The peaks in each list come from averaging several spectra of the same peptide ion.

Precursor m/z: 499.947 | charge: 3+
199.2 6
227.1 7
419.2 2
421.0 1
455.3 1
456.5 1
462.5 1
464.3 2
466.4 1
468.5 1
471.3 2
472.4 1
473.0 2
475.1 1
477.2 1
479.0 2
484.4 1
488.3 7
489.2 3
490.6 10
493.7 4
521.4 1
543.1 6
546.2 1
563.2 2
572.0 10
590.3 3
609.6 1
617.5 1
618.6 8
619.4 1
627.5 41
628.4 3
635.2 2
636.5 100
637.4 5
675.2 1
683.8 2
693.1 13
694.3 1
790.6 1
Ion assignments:
590.3	y5
464.3	y8++ +HSL
572.0	y10++ +TN
636.5	y11++ +E
693.1	y12++ +L
227.1	b2 +LL
627.5	y11-H2O++
199.2	a2
Match: LLETNHSLTTLQK (0.99)
Bonds covered: 5 of 12; Organism: Schizosaccharomyces pombe; Residues the ladder does not order: T4-N5, H6-L8, T9-K13

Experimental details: Species sampled: Schizosaccharomyces pombe. Spectra were acquired by CID fragmentation. Fragments were measured at unit resolution, so match them within 0.5 m/z.